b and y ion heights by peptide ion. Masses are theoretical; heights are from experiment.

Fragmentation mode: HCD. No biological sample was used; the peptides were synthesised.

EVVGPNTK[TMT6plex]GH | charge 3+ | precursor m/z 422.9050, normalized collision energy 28
• 156.077  36 "y1"
• 213.098  7 "y2"
• 229.118  7 "b2"
• 336.206  5 "y4²⁺"
• 393.227  8 "y5²⁺"
• 441.753  36 "y6²⁺"
• 470.264  100 "y7²⁺"
• 519.798  39 "y8²⁺"
• 570.356  4 "y3"
• 671.404  5 "y4"
• 697.352  8 "b7"
• 785.447  6 "y5"
• 882.500  2 "y6"

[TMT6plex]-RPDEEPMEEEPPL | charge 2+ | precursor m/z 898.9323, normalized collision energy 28
• 229.155  20 "y2"
• 326.207  100 "y3"
• 386.271  5 "b1"
• 455.250  1 "y4"
• 542.768  2 "b7²⁺"
• 598.351  11 "b3"
• 607.290  5 "b8²⁺"
• 671.811  13 "b9²⁺"
• 727.394  2 "b4"
• 736.332  49 "b10²⁺"
• 784.859  50 "b11²⁺"
• 833.385  5 "b12²⁺"
• 856.436  6 "b5"
• 941.428  2 "y8"
• 1084.529  2 "b7"
• 1199.514  2 "y10"
• 1213.572  3 "b8"
• 1342.615  7 "b9"
• 1471.657  53 "b10"

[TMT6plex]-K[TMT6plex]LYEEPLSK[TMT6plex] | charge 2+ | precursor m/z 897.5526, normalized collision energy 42
• 376.276  42 "y1"
• 463.308  50 "y2"
• 496.813  8 "b4²⁺"
• 561.334  6 "b5²⁺"
• 576.392  8 "y3"
• 587.428  100 "b1"
• 609.860  7 "b6²⁺"
• 666.402  1 "b7²⁺"
• 673.445  74 "y4"
• 700.512  35 "b2"
• 802.487  14 "y5"
• 863.576  26 "b3"
• 931.530  7 "y6"
• 992.618  32 "b4"
• 1121.661  31 "b5"
• 1207.677  7 "y8"
• 1218.714  4 "b6"
• 1331.797  4 "b7"
• 1418.830  2 "b8"

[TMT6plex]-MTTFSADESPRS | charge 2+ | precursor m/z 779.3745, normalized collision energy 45
• 262.151  7 "y2"
• 359.204  91 "y3"
• 361.211  100 "b1"
• 446.236  74 "y4"
• 462.258  61 "b2"
• 498.225  3 "y9²⁺"
• 563.306  72 "b3"
• 575.278  96 "y5"
• 690.305  7 "y6"
• 710.374  35 "b4"
• 761.342  10 "y7"
• 797.406  28 "b5"
• 848.374  7 "y8"
• 868.444  6 "b6"
• 983.471  36 "b7"
• 995.443  4 "y9"
• 1096.491  3 "y10"
• 1112.513  4 "b8"
• 1197.538  4 "y11"

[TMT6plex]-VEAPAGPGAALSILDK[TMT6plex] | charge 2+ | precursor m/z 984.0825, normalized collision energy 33
• 329.239  35 "b1"
• 376.276  100 "y1"
• 458.281  79 "b2"
• 491.303  19 "y2"
• 529.318  99 "b3"
• 604.387  23 "y3"
• 607.371  4 "y10²⁺"
• 626.371  7 "b4"
• 635.882  3 "y11²⁺"
• 697.408  23 "b5"
• 717.471  10 "y4"
• 719.927  17 "y13²⁺"
• 754.430  24 "b6"
• 755.446  12 "y14²⁺"
• 804.503  20 "y5"
• 908.504  5 "b8"
• 917.587  11 "y6"
• 979.541  10 "b9"
• 988.624  12 "y7"
• 1050.578  8 "b10"
• 1059.661  4 "y8"
• 1116.683  3 "y9"
• 1163.662  7 "b11"
• 1213.735  16 "y10"
• 1250.694  5 "b12"
• 1270.757  14 "y11"
• 1341.794  4 "y12"
• 1363.778  3 "b13"
• 1438.847  30 "y13"
• 1476.862  3 "b14"
• 1509.884  7 "y14"
• 1591.889  9 "b15"
• 1638.926  4 "y15"

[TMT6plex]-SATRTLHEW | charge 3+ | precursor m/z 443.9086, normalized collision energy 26
• 205.097  11 "y1"
• 323.198  2 "b4²⁺"
• 334.140  2 "y2"
• 373.722  2 "b5²⁺"
• 388.239  1 "b2"
• 430.264  17 "b6²⁺"
• 471.199  2 "y3"
• 498.793  100 "b7²⁺"
• 563.314  64 "b8²⁺"
• 859.520  2 "b6"

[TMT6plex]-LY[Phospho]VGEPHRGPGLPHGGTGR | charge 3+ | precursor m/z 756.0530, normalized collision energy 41
• 175.119  62 "y1"
• 232.140  14 "y2"
• 343.254  42 "b1"
• 390.210  11 "y4"
• 447.231  39 "y5"
• 581.315  19 "y12²⁺"
• 584.290  13 "y6"
• 586.284  47 "b2"
• 649.845  8 "y13²⁺"
• 681.343  84 "y7"
• 685.352  29 "b3"
• 698.371  100 "y14²⁺"
• 736.866  19 "b11²⁺"
• 742.374  27 "b4"
• 793.408  28 "b12²⁺"
• 794.427  21 "y8"
• 841.935  10 "b13²⁺"
• 851.448  11 "y9"
• 871.416  81 "b5"
• 948.501  36 "y10"
• 962.452  9 "y18²⁺"
• 1005.522  84 "y11"

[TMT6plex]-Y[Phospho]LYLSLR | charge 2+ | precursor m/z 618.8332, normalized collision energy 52
• 175.119  78 "y1"
• 288.203  11 "y2"
• 375.235  13 "y3"
• 473.200  100 "b1"
• 488.319  6 "y4"
• 586.284  56 "b2"
• 651.382  3 "y5"
• 749.347  25 "b3"
• 764.466  3 "y6"
• 862.431  3 "b4"

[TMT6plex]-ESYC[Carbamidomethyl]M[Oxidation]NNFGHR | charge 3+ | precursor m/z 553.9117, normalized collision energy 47
• 156.593  2 "y2²⁺"
• 175.119  55 "y1"
• 185.103  2 "y3²⁺"
• 258.638  1 "y4²⁺"
• 312.178  13 "y2"
• 359.213  45 "b1"
• 369.199  32 "y3"
• 446.245  100 "b2"
• 516.268  21 "y4"
• 609.308  43 "b3"
• 630.311  8 "y5"
• 744.354  7 "y6"
• 769.339  15 "b4"

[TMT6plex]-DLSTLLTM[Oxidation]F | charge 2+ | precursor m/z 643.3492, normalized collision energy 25
• 166.086  2 "y1"
• 313.122  61 "y2"
• 414.169  50 "y3"
• 458.281  1 "b2"
• 527.253  10 "y4"
• 545.313  3 "b3"
• 640.337  2 "y5"
• 646.361  14 "b4"
• 759.445  55 "b5"
• 872.529  100 "b6"
• 973.577  48 "b7"
• 1120.612  3 "b8"

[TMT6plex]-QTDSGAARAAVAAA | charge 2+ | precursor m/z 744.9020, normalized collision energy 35
• 161.092  9 "y2"
• 358.229  45 "b1"
• 508.770  18 "b8²⁺"
• 574.303  82 "b3"
• 579.807  18 "b10²⁺"
• 629.341  55 "b11²⁺"
• 664.860  55 "b12²⁺"
• 700.378  64 "b13²⁺"
• 718.357  9 "b5"
• 789.394  27 "b6"
• 828.469  9 "y10"
• 915.501  100 "y11"
• 1030.528  18 "y12"
• 1131.575  36 "y13"

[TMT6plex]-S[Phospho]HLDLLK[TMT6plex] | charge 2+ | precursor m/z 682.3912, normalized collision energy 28
• 376.276  78 "y1"
• 397.169  48 "b1"
• 484.311  5 "y6²⁺"
• 489.360  40 "y2"
• 602.444  100 "y3"
• 647.312  15 "b3"
• 717.471  45 "y4"
• 762.339  29 "b4"
• 830.555  31 "y5"
• 875.423  8 "b5"
• 967.614  45 "y6"
• 988.507  12 "b6"

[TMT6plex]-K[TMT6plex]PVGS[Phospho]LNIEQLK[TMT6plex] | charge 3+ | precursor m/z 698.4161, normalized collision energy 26
• 294.218  38 "b1²⁺"
• 376.276  100 "y1"
• 392.278  14 "b3²⁺"
• 420.789  9 "b4²⁺"
• 489.360  46 "y2"
• 587.428  29 "b1"
• 617.418  50 "y3"
• 617.852  28 "b7²⁺"
• 627.339  6 "y8²⁺"
• 674.394  40 "b8²⁺"
• 738.915  20 "b9²⁺"
• 746.461  60 "y4"
• 802.944  10 "b10²⁺"
• 859.545  18 "y5"
• 973.588  12 "y6"
• 1086.672  10 "y7"

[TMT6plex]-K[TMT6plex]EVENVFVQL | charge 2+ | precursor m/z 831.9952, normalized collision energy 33
• 260.160  12 "y2"
• 359.229  4 "y3"
• 529.816  29 "b5²⁺"
• 579.350  71 "b6²⁺"
• 587.428  2 "b1"
• 652.884  100 "b7²⁺"
• 702.419  51 "b8²⁺"
• 716.471  2 "b2"
• 766.448  20 "b9²⁺"
• 815.539  1 "b3"
• 944.582  2 "b4"
• 1058.625  4 "b5"
• 1157.693  6 "b6"
• 1304.761  7 "b7"
• 1403.830  5 "b8"